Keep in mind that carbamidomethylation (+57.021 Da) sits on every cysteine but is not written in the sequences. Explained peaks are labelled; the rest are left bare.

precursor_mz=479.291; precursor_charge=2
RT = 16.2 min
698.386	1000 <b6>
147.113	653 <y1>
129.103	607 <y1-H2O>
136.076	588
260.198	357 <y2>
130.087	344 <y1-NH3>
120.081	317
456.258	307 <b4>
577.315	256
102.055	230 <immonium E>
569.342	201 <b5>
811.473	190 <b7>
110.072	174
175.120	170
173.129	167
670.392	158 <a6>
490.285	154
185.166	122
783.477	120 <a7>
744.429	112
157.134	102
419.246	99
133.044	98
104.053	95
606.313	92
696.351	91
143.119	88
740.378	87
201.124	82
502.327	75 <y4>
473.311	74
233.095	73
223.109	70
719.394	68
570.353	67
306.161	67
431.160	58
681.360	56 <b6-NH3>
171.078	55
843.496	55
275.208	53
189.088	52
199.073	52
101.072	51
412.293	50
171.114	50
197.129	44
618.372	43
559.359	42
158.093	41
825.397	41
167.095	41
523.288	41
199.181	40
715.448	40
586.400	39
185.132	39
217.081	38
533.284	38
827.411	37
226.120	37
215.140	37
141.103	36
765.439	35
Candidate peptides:
1) RAIDLEIK	0.90
Chemical formula: C42H76N12O13
Theoretical neutral mass: 956.5655 Da
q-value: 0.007
Organism: Mus musculus
Stretches of unproven order: R1-D4
Another precursor seems to contribute: KAVLFCLSEDKK [z=3] - y2 (275.208), b4 (412.293), b5 (559.359), y5 (606.313), b6 (719.394)

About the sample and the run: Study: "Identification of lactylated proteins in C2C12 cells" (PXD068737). The sample comes from Mus musculus. Conditions of this sample: strain: C2C12; material: cells; treatment: lactate; dose: 50 mM; extract: anti-lactyl-lysine immunoprecipitation. The protein sample was treated with trypsin for digestion. Instrument and fragmentation method: Orbitrap Exploris 480, HCD.